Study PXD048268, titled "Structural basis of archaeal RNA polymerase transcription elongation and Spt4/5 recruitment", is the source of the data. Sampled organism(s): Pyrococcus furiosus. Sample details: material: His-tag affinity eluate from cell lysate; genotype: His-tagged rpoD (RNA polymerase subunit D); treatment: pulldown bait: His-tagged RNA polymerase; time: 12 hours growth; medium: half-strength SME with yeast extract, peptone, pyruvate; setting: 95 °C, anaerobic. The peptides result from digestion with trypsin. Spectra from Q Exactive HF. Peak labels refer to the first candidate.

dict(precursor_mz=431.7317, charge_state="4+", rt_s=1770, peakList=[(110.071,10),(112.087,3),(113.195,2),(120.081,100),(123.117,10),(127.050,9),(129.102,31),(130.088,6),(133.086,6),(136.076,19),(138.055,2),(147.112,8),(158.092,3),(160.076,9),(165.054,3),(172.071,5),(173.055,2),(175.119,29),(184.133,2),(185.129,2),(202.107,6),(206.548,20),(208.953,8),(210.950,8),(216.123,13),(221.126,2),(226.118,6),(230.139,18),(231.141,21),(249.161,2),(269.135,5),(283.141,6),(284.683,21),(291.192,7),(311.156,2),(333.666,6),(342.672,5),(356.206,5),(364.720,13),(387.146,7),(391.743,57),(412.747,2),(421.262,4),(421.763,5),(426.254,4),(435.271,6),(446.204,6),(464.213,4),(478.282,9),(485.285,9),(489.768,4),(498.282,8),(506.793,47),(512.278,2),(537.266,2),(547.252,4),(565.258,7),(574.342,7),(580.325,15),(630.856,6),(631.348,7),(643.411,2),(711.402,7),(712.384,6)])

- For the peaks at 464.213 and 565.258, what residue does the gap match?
  The residue matching the gap of 101.045 is threonine (T), residue mass 101.048.

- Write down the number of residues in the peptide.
  14 residues.

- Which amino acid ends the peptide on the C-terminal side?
  That is arginine (R).

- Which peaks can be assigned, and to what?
  175.119 [y1 +R]; 435.271 [y3 +FI]; 364.720 [y5^2 +HR]; 421.262 [y6^2 +I]; 478.282 [y7^2 +N]; 506.793 [y8^2 +G]; 580.325 [y9^2 +F]; 630.856 [y10^2 +T]; 712.384 [y11^2 +Y]; 173.055 [b2 +GD]; 464.213 [b4 +KY]; 565.258 [b5 +T]; 158.092 [y1-17]; 574.342 [y4-17]; 711.402 [y5-17]; 356.206 [y5-17^2]; 412.747 [y6-17^2]; 498.282 [y8-17^2]; 283.141 [b3-18]; 446.204 [b4-18]; 547.252 [b5-18]; 537.266 [a5]; 172.071 [GN internal]; 110.071 [Imm-H]; 112.087 [Imm-R-17]; 120.081 [Imm-F]; 136.076 [Imm-Y]

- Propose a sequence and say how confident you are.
  GDKYTFGNIHRFIR (confidence 99%)

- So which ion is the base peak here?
  The ion Imm-F gives the peak at m/z 120.081; it corresponds to the immonium ion of phenylalanine.